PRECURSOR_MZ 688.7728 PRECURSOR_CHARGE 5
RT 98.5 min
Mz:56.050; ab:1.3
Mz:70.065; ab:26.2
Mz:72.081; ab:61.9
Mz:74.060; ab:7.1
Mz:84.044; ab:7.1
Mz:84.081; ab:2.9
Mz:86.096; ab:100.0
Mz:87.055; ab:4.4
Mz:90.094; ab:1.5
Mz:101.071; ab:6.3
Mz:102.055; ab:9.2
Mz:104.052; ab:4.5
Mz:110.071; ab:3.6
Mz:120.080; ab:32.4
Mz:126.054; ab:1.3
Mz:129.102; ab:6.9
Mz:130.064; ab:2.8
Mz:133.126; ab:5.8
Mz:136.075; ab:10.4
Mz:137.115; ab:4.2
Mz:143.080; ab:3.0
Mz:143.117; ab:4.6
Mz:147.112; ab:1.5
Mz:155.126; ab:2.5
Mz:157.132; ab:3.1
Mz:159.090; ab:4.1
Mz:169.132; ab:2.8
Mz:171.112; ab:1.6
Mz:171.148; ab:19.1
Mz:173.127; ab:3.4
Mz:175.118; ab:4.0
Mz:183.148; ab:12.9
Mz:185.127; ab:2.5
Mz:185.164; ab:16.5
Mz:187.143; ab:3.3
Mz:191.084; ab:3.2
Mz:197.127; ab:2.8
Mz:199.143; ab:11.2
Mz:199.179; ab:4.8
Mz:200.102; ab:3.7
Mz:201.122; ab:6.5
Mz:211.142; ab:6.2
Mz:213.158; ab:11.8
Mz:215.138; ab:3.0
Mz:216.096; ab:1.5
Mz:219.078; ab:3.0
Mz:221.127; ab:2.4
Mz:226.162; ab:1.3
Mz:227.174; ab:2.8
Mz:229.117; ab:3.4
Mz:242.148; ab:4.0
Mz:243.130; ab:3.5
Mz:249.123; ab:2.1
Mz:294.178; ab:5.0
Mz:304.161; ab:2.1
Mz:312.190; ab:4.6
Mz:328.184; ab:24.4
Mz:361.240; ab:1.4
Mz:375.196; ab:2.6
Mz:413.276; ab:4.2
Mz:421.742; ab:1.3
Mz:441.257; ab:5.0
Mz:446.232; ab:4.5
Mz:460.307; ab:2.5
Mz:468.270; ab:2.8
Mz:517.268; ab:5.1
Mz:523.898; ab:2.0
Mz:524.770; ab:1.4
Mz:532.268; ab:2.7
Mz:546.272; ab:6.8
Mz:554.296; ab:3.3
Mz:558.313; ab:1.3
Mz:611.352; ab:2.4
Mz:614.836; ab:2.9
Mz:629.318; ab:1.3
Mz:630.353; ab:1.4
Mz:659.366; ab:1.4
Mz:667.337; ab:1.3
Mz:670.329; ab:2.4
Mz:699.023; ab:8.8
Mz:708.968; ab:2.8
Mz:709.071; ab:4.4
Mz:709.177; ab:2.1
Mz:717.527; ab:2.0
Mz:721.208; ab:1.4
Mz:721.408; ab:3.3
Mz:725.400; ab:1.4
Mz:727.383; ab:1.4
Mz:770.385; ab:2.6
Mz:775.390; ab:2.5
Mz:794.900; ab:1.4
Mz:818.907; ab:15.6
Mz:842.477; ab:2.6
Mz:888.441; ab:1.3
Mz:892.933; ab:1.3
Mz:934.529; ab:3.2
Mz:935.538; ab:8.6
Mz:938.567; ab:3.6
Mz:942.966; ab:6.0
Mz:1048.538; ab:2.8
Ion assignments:
m/z 175.118: y1
m/z 304.161: y2
m/z 532.268: y4
m/z 775.390: y6
m/z 770.385: y13++
m/z 818.907: y14++
m/z 546.272: y14+++
m/z 942.966: y16++
m/z 699.023: y18+++
m/z 199.143: b2
m/z 328.184: b3
m/z 659.366: b6
m/z 614.836: b11-H2O++
m/z 171.148: a2
m/z 157.132: int(LA-CO)
m/z 169.132: int(VP-CO)
m/z 173.127: int(TV-CO)
m/z 183.148: int(PI-CO)
m/z 185.127: int(LA)
m/z 187.143: int(IT-CO)
m/z 197.127: int(VP)
m/z 201.122: int(TV)
m/z 211.142: int(PI)
m/z 215.138: int(IT)
m/z 216.096: int(NT)
m/z 221.127: int(TF-CO)
m/z 229.117: int(VE)
m/z 249.123: int(TF)
m/z 294.178: int(PIT-H2O)
m/z 312.190: int(PIT)
m/z 70.065: P immonium
m/z 72.081: V immonium
m/z 74.060: T immonium
m/z 84.044: E-H2O immonium
m/z 84.081: K-NH3 immonium
m/z 86.096: L/I immonium
m/z 87.055: N immonium
m/z 102.055: E immonium
m/z 104.052: M immonium
m/z 120.080: F immonium
m/z 136.075: Y immonium
Assignment: VVEFLAMLKNTVPITFPSSYKDALKDVEER (prob. 0.90)
Modified residues: none; Calculated monoisotopic mass: 3438.8109 Da; Precursor error: +4.9 ppm; Bonds covered: 11 of 29; Species: Homo sapiens; Order not shown by the fragments: F4-A6, M7-V12, P13-I14, T15-F16, S18-L24, K25-D26, V27-E28

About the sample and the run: Organism of origin: Homo sapiens. The sample: strain: U2OS; material: cells; method: SILAC labelling, Q Exactive. The protease used was trypsin. Precursor fragmentation: HCD.